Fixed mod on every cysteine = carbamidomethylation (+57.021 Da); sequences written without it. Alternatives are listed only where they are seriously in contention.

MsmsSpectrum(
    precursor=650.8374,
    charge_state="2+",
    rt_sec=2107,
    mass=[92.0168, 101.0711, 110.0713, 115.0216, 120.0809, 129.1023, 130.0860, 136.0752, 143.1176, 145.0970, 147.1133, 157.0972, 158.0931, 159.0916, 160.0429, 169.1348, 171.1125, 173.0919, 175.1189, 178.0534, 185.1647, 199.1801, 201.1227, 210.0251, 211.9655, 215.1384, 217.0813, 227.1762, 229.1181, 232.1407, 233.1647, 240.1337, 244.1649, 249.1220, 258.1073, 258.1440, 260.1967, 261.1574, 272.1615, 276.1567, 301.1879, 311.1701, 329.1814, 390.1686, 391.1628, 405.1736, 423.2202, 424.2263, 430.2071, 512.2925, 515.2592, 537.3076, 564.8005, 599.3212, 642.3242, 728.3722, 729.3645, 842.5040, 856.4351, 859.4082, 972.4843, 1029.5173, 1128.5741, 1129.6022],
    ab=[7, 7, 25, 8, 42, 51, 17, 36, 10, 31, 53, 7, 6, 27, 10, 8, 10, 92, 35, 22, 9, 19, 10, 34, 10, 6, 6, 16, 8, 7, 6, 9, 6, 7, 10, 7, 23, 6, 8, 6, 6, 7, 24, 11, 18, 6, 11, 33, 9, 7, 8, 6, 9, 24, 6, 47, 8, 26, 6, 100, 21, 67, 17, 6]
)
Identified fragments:
175.1189: y1 +R
512.2925: y4 +SHI
599.3212: y5 +S
728.3722: y6 +E
859.4082: y7 +M
430.2071: y7^2
972.4843: y8 +I
1029.5173: y9 +G
515.2592: y9^2
1128.5741: y10 +V
564.8005: y10^2
173.0919: b2 +TA
272.1615: b3 +V
329.1814: b4 +G
158.0931: y1-NH3
311.1701: b4-H2O
145.0970: a2
244.1649: a3
301.1879: a4
642.3242: prec-NH3^2
129.1023: int(VG-CO)
143.1176: int(AV-CO)
157.0972: int(VG)
171.1125: int(AV)
217.0813: int(ES)
110.0713: imm H
Best hit: TAVGIMESSHIR (very strong)
Mods: none
Molecular formula: C54H93N17O18S
Share of listed intensity explained: 54%
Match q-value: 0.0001
Precursor neutral mass: 1299.660 Da

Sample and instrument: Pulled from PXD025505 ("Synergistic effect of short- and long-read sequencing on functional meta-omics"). Recorded for this sample: organism: human gut metagenome; material: feces; clinical group: healthy; extract: protein fraction from sequential DNA/RNA/protein extraction, in-gel tryptic digest. Proteins were subjected to digestion with trypsin. Analysis was carried out on Q Exactive HF.